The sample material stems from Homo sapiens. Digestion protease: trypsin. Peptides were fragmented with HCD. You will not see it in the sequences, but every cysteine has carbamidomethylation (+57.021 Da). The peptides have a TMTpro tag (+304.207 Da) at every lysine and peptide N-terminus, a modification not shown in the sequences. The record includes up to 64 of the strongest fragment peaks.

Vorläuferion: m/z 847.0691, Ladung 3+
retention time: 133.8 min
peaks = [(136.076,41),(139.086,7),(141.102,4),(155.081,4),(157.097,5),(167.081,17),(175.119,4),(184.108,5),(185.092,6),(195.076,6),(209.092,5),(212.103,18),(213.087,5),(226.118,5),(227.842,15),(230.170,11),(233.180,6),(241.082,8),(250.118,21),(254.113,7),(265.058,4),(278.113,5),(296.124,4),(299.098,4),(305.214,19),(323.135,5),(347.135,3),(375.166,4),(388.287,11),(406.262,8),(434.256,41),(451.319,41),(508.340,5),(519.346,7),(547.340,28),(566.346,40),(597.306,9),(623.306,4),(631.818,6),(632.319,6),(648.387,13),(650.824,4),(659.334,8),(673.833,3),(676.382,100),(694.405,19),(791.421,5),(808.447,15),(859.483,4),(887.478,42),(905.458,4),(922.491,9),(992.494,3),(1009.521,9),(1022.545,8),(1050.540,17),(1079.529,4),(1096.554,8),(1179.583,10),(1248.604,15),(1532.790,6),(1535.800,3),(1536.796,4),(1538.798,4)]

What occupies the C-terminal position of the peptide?
K = lysine.

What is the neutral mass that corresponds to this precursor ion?
Take the m/z, subtract 1.00728, multiply what remains by 3, and you get 2538.185 Da.

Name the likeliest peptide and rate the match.
EIEPNYES(ph)PSSNNQDK - 0.99

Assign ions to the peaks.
{"y1": 451.319, "y2": 566.346, "y3": 694.405, "y4": 808.447, "y5": 922.491, "y6": 1009.521, "y7": 1096.554, "y8^2+": 597.306, "b1": 434.256, "b2": 547.340, "b3": 676.382, "b5": 887.478, "b6": 1050.540, "b7": 1179.583, "y4-17": 791.421, "y5-17": 905.458, "y6-17": 992.494, "y7-17": 1079.529, "y9-98^2+": 631.818, "b8-98": 1248.604, "a1": 406.262, "a2": 519.346, "a3": 648.387, "a5": 859.483, "a6": 1022.545, "int. PS-28": 157.097, "int. PS-18": 167.081, "int. PN-28": 184.108, "int. PS": 185.092, "int. PN": 212.103, "int. NY-28": 250.118, "int. S(ph)P": 265.058, "int. NY": 278.113, "int. PNY": 375.166, "imm Y": 136.076, "whole tag": 305.214, "y9-98^2+ iso1": 632.319}

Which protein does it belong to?
Inactive tyrosine-protein kinase PEAK1 (PEAK1, Q9H792), residues 382 to 397.

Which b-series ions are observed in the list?
b1, b2, b3, b5, b6 and b7.

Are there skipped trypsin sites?
It has none.

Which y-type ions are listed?
y1, y2, y3, y4, y5, y6, y7 and y8.